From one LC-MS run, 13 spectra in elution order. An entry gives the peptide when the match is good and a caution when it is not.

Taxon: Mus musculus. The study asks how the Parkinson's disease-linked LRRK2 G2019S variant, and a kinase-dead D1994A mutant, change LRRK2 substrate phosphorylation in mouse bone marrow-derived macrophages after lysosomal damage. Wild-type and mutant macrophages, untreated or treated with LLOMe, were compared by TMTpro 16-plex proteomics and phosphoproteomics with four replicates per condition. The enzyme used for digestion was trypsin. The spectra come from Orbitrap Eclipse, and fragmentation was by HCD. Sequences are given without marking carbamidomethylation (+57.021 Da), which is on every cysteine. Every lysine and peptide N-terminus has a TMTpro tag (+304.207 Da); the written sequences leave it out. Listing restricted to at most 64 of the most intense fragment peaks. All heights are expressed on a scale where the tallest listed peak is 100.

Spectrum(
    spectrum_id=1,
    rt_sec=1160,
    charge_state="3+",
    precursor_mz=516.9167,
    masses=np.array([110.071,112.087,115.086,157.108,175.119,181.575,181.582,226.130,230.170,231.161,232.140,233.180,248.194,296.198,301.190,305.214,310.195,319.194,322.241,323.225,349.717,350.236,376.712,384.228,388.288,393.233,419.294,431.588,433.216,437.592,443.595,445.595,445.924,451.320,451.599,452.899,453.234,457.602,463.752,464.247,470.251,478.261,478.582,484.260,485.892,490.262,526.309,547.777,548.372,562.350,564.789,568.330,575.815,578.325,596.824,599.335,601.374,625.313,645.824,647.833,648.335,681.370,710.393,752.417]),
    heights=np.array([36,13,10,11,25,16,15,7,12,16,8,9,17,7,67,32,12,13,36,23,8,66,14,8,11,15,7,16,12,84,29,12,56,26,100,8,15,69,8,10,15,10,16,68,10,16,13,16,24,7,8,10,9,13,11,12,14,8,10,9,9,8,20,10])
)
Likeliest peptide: RAS(ph)PS(ph)PTRGR
Certainty: 0.65
Not ruled out: RAS(ph)PSPT(ph)RGR [0.30]
Positional isomers that this scan does not fully resolve.
Fragment matches for the leading candidate: 175.119 y_1; 232.140 y_2; 231.161 b_1^2+; 157.108 y_1-18; 568.330 y_5-18; 752.417 y_7-98; 376.712 y_7-98^2+; 601.374 b_3-98; 301.190 b_3-98^2+; 349.717 b_4-98^2+; 433.216 b_5-98^2+; 484.260 parent-98^3+; 112.087 imm(R-17); 305.214 tag ion

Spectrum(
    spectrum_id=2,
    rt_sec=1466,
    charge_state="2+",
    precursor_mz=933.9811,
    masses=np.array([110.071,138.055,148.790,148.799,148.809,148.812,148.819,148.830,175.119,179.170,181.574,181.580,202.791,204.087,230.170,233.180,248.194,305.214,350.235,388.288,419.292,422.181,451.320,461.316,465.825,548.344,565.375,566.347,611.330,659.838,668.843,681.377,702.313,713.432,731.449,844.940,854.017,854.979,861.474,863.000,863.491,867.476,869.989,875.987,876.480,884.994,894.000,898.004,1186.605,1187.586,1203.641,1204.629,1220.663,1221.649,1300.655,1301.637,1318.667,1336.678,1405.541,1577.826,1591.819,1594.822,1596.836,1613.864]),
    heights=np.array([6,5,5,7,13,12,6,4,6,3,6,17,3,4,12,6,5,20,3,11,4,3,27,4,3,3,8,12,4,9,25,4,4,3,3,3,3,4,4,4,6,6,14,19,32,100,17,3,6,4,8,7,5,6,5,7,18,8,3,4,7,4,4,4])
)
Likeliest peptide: RSSRS(ph)VEDDK
Certainty: 0.45
Not ruled out: RSS(ph)RSVEDDK [0.35]; RS(ph)SRSVEDDK [0.20]
Positional isomers that this scan does not fully resolve.
Fragment matches for the leading candidate: 451.320 y_1; 566.347 y_2; 681.377 y_3; 461.316 b_1; 548.344 b_2; 1186.605 b_7; 1301.637 b_8; 1221.649 y_8-98; 611.330 y_8-98^2+; 1203.641 b_8-98; 1318.667 b_9-98; 659.838 b_9-98^2+; 884.994 parent-98^2+; 305.214 tag ion

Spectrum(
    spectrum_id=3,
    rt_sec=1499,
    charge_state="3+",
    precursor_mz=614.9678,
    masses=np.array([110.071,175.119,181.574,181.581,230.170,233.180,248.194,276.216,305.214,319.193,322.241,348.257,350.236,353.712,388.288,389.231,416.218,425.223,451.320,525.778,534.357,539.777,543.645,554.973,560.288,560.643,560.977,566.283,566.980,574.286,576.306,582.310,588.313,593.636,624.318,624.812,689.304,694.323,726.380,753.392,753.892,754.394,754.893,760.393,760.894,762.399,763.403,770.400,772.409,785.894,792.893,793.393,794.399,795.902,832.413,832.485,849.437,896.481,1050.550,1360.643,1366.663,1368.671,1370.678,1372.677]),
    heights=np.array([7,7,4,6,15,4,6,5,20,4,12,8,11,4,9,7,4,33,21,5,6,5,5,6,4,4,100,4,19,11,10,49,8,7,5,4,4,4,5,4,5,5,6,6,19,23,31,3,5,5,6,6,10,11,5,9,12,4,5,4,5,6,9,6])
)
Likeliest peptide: SRGEDTGAS(ph)M(ox)K
Certainty: 0.85
Not ruled out: none of these [0.15]
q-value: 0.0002 | Order not shown by the fragments: S1-D5, T6-A8, S9-M10
Fragment matches: 451.320 y_1; 849.437 b_5; 425.223 b_5^2+; 539.777 b_8^2+; 534.357 y_2-64; 896.481 y_6-98; 832.413 b_5-17; 416.218 b_5-18^2+; 574.286 b_9-98^2+; 582.310 parent-98^3+; 593.636 parent-64^3+; 305.214 tag ion

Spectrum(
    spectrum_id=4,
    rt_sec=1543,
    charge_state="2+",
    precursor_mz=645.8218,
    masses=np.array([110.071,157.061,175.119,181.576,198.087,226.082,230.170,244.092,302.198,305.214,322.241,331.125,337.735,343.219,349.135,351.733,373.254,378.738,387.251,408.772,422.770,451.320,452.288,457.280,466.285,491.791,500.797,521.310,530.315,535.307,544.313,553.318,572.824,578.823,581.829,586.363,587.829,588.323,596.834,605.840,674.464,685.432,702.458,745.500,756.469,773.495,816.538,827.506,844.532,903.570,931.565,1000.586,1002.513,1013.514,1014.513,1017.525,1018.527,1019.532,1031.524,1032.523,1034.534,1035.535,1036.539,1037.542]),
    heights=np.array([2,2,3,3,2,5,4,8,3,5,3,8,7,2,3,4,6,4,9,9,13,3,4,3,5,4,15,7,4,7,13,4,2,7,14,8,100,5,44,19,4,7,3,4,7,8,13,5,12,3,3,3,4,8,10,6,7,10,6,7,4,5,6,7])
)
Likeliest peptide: RAAVAASS(ph)SS
Certainty: 0.90
Not ruled out: RAAVAASSS(ph)S [0.10]
Positional isomers that this scan does not fully resolve.
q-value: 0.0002 | Order not shown by the fragments: R1-V4, S8-S10
Fragment matches for the leading candidate: 702.458 b_4; 773.495 b_5; 387.251 b_5^2+; 844.532 b_6; 422.770 b_6^2+; 931.565 b_7; 466.285 b_7^2+; 349.135 y_4-98; 586.363 b_3-17; 685.432 b_4-17; 756.469 b_5-17; 378.738 b_5-17^2+; 827.506 b_6-17; 457.280 b_7-18^2+; 1000.586 b_8-98; 500.797 b_8-98^2+; 544.313 b_9-98^2+; 674.464 a_4; 745.500 a_5; 816.538 a_6; 903.570 a_7; 596.834 parent-98^2+; 305.214 tag ion

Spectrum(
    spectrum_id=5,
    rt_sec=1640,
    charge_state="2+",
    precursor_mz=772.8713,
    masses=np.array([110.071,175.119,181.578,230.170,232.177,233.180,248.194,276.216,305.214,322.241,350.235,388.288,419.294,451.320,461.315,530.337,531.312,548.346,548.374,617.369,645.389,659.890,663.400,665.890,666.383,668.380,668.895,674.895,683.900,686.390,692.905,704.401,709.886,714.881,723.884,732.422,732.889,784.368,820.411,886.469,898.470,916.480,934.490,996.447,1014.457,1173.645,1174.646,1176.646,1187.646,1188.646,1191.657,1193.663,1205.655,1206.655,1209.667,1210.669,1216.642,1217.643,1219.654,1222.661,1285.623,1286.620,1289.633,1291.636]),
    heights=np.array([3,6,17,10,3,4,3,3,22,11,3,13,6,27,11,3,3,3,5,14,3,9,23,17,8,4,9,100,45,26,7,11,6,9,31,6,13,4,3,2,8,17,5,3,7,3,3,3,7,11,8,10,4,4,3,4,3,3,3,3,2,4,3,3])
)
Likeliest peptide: RSS(ph)S(ph)PDK
Certainty: 0.95
Order not shown by the fragments: P5-D6
Fragment matches: 451.320 y_1; 663.400 y_3; 461.315 b_1; 548.346 b_2; 645.389 y_3-18; 732.422 y_4-98; 530.337 b_2-18; 531.312 b_2-17; 617.369 b_3-98; 784.368 b_4-98; 996.447 b_6-98; 723.884 parent-98^2+; 305.214 tag ion

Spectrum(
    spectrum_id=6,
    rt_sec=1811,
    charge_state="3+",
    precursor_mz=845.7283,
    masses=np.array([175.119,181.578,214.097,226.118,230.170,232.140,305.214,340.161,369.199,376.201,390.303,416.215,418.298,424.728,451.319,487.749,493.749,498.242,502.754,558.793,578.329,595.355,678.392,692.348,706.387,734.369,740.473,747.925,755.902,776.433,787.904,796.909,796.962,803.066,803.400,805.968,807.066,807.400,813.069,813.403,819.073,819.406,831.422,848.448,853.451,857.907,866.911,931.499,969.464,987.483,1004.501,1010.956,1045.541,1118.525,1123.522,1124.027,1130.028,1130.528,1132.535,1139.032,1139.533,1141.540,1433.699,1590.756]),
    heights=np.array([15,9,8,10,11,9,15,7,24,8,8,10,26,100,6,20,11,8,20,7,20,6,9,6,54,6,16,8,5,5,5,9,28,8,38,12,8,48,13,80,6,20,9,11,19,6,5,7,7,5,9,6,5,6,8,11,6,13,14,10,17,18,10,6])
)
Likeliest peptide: LCQPQNATTDSS(ph)PPREHGR
Certainty: 0.90
Not ruled out: LCQPQNATTDS(ph)SPPREHGR [0.05]
Positional isomers that this scan does not fully resolve.
Order not shown by the fragments: P4-Q5, A7-D10, S11-S12, P14-R15
Fragment matches for the leading candidate: 175.119 y_1; 232.140 y_2; 369.199 y_3; 498.242 y_4; 376.201 y_6^2+; 848.448 y_7; 424.728 y_7^2+; 418.298 b_1; 578.329 b_2; 706.387 b_3; 931.499 b_5; 1045.541 b_6; 1433.699 b_10; 734.369 y_6-17; 831.422 y_7-17; 416.215 y_7-17^2+; 1004.501 y_9-98; 502.754 y_9-98^2+; 1010.956 b_15-17^2+; 390.303 a_1; 678.392 a_3; 813.069 parent-98^3+; 226.118 internal QP; 340.161 internal PQN; 305.214 tag ion

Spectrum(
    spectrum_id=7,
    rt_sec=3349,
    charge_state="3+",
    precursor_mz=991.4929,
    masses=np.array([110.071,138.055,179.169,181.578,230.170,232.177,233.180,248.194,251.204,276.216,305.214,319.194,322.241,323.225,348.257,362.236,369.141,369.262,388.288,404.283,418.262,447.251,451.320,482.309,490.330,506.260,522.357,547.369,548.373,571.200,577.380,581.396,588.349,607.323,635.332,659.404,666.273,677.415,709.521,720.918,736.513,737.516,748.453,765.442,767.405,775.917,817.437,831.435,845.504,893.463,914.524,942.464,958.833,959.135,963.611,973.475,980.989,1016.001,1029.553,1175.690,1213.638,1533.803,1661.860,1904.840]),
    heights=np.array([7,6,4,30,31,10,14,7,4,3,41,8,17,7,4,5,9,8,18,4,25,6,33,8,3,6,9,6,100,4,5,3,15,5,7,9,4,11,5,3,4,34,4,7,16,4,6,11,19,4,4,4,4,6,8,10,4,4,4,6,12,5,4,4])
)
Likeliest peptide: KPEPDGGEDQPSDS(ph)PAEPK
Certainty: 0.98
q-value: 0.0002 | Order not shown by the fragments: P2-E3, P4-D5, G6-D9, P11-D13
Fragment matches: 451.320 y_1; 548.373 y_2; 677.415 y_3; 748.453 y_4; 845.504 y_5; 737.516 b_1; 369.262 b_1^2+; 963.611 b_3; 482.309 b_3^2+; 1175.690 b_5; 588.349 b_5^2+; 1533.803 b_9; 767.405 b_9^2+; 1661.860 b_10; 831.435 b_10^2+; 980.989 b_13^2+; 659.404 y_3-18; 914.524 y_6-98; 1029.553 y_7-98; 1213.638 y_9-98; 607.323 y_9-98^2+; 709.521 a_1; 958.833 parent-98^3+; 571.200 internal PDGGED; 305.214 tag ion

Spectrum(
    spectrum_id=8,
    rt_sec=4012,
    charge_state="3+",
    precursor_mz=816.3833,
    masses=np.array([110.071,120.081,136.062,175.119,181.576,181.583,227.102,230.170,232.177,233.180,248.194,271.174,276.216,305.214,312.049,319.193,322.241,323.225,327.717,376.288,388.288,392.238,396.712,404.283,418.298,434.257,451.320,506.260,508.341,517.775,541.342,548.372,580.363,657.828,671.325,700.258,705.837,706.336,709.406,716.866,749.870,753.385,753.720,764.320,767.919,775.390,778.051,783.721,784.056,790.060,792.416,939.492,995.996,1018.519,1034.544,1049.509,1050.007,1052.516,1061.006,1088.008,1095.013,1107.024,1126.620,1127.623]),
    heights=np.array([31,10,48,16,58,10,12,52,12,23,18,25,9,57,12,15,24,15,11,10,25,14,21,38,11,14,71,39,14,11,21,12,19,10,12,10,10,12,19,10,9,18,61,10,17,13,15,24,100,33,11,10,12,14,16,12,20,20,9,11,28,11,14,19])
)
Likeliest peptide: ESRDLEFCS(ph)TEEEK
Certainty: 0.98
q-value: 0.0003 | Order not shown by the fragments: S2-D4, L5-E6, F7-C8, T10-E11
Fragment matches: 451.320 y_1; 580.363 y_2; 709.406 y_3; 939.492 y_5; 434.257 b_1; 792.416 b_4; 396.712 b_4^2+; 1034.544 b_6; 517.775 b_6^2+; 671.325 b_8^2+; 775.390 b_4-17; 705.837 b_9-98^2+; 783.721 parent-98^3+; 120.081 imm(F); 305.214 tag ion; 706.336 b_9-98^2+ M+1

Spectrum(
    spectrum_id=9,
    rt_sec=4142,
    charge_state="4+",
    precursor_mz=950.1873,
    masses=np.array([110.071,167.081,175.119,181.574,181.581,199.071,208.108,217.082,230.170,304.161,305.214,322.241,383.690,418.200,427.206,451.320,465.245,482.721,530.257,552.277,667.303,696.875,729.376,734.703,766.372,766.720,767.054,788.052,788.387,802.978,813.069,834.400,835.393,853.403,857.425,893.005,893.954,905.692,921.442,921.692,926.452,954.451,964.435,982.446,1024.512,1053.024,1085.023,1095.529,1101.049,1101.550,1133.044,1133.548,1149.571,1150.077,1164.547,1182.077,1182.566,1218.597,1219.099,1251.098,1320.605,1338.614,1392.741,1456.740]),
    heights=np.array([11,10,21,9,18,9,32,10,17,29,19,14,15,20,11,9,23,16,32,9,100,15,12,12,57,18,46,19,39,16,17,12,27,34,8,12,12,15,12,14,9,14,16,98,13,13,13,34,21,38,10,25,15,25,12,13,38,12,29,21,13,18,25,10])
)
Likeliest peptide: CSDVSELSSS(ph)PPGPYHQEPYM(ox)SKPEER
Certainty: 0.80
Not ruled out: CSDVSELSS(ph)SPPGPYHQEPYM(ox)SKPEER [0.10]; CSDVSELS(ph)SSPPGPYHQEPYM(ox)SKPEER [0.10]
Positional isomers that this scan does not fully resolve.
Fragment matches for the leading candidate: 175.119 y_1; 304.161 y_2; 530.257 y_4; 1456.740 y_9; 857.425 y_11^2+; 1133.044 y_16^2+; 788.052 y_17^3+; 465.245 b_1; 552.277 b_2; 667.303 b_3; 766.372 b_4; 853.403 b_5; 982.446 b_6; 1095.529 b_7; 1182.566 b_8; 1392.741 y_9-64; 1101.049 y_16-64^2+; 835.393 b_5-18; 964.435 b_6-18; 1164.547 b_8-18; 1338.614 b_10-98; 954.451 a_6; 199.071 internal SE-18; 217.082 internal SE; 110.071 imm(H); 305.214 tag ion; 788.387 y_17^3+ M+1; 1101.550 y_16-64^2+ M+1; 1133.548 y_16^2+ M+1

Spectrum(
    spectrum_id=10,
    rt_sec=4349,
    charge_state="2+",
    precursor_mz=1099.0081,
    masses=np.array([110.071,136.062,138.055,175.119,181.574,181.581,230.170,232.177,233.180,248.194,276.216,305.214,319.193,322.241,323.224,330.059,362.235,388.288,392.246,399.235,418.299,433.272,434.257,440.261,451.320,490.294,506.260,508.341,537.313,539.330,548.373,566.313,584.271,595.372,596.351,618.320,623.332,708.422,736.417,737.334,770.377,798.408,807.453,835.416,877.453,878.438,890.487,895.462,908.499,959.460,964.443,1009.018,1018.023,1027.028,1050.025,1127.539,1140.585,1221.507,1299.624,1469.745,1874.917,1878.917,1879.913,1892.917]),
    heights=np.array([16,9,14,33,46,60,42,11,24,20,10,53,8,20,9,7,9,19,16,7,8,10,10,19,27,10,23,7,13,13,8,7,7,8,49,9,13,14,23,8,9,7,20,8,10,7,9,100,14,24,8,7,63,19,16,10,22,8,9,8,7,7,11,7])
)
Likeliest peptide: SSSGLATYS(ph)PPM(ox)GAVSER
Certainty: 0.99
Order not shown by the fragments: Y8-S9, P10-M12, G13-E17
Fragment matches: 175.119 y_1; 618.320 y_6; 959.460 y_9; 392.246 b_1; 566.313 b_3; 623.332 b_4; 736.417 b_5; 807.453 b_6; 908.499 b_7; 798.408 y_8-64; 895.462 y_9-64; 890.487 b_7-18; 1140.585 b_9-98; 708.422 a_5; 1050.025 parent-98^2+; 305.214 tag ion

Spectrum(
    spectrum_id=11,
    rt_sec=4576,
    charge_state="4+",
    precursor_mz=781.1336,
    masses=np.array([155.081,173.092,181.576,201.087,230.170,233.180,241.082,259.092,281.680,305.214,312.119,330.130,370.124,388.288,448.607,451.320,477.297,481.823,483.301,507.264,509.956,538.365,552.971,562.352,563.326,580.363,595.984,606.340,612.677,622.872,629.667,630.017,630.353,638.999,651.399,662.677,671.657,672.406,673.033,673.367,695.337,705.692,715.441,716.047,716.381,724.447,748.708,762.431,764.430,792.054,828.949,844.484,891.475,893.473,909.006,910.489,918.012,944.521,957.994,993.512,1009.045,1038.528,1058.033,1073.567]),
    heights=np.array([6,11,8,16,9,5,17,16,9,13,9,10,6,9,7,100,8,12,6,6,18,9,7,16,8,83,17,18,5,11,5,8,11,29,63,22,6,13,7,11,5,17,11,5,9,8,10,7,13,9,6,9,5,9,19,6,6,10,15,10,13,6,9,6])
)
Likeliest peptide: KRS(ph)LAVS(ph)DEEEAEEEAEK
Certainty: 0.99
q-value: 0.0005 | Order not shown by the fragments: K1-A5, S7-E11
Fragment matches: 451.320 y_1; 580.363 y_2; 651.399 y_3; 1038.528 y_6; 622.872 b_5^2+; 672.406 b_6^2+; 448.607 b_6^3+; 671.657 b_11^3+; 695.337 b_12^3+; 562.352 y_2-18; 281.680 y_2-18^2+; 762.431 y_4-18; 891.475 y_5-18; 481.823 b_3-98^2+; 538.365 b_4-98^2+; 764.430 b_8-98^2+; 828.949 b_9-98^2+; 893.473 b_10-98^2+; 957.994 b_11-98^2+; 993.512 b_12-98^2+; 1058.033 b_13-98^2+; 173.092 internal EA-28; 201.087 internal EA; 241.082 internal EE-18; 259.092 internal EE; 312.119 internal EEA-18; 330.130 internal EEA; 305.214 tag ion

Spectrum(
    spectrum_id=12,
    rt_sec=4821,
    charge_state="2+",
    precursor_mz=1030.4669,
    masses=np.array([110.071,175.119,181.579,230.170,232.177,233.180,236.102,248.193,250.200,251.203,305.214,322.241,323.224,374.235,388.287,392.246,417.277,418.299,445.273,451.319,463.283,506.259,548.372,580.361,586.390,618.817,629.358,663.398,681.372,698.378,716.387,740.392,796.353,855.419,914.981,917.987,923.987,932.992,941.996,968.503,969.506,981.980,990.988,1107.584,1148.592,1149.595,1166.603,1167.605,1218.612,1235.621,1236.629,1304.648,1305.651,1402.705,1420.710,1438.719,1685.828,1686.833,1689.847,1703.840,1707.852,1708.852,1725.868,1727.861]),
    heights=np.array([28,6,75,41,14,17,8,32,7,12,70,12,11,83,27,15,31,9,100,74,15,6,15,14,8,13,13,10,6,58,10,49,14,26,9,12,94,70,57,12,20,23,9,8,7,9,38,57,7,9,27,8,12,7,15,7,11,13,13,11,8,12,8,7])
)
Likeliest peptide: SAPS(ph)S(ph)PTLDCEK
Certainty: 0.95
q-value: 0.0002 | Order not shown by the fragments: P3-S5, P6-T7
Fragment matches: 451.319 y_1; 580.361 y_2; 740.392 y_3; 855.419 y_4; 968.503 y_5; 1166.603 y_7; 392.246 b_1; 463.283 b_2; 1148.592 y_7-18; 1235.621 y_8-98; 445.273 b_2-18; 629.358 b_4-98; 796.353 b_5-98; 305.214 tag ion; 1149.595 y_7-18 M+1

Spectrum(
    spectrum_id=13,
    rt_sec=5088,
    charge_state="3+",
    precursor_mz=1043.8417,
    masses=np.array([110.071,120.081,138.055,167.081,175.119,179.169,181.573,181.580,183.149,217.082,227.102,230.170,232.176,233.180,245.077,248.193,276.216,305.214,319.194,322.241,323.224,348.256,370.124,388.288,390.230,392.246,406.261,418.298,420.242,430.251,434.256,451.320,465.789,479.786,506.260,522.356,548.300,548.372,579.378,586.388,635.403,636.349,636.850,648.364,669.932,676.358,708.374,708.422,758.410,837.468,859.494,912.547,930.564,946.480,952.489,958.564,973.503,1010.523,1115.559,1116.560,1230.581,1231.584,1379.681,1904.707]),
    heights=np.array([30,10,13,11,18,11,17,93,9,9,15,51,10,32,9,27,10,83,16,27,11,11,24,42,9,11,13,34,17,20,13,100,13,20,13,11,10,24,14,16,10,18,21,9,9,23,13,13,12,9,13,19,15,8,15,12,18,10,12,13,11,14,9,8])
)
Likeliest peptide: ERSLS(ph)VPTDSGVTSVDYDEEQK
Certainty: 0.80
Not ruled out: ERS(ph)LSVPTDSGVTSVDYDEEQK [0.15]
Positional isomers that this scan does not fully resolve.
Fragment matches for the leading candidate: 451.320 y_1; 579.378 y_2; 708.422 y_3; 837.468 y_4; 952.489 y_5; 1115.559 y_6; 1230.581 y_7; 434.256 b_1; 859.494 b_5-98; 430.251 b_5-98^2+; 958.564 b_6-98; 479.786 b_6-98^2+; 636.349 b_9-98^2+; 708.374 b_11-98^2+; 406.261 a_1; 305.214 tag ion; 636.850 b_9-98^2+ M+1; 1116.560 y_6 M+1; 1231.584 y_7 M+1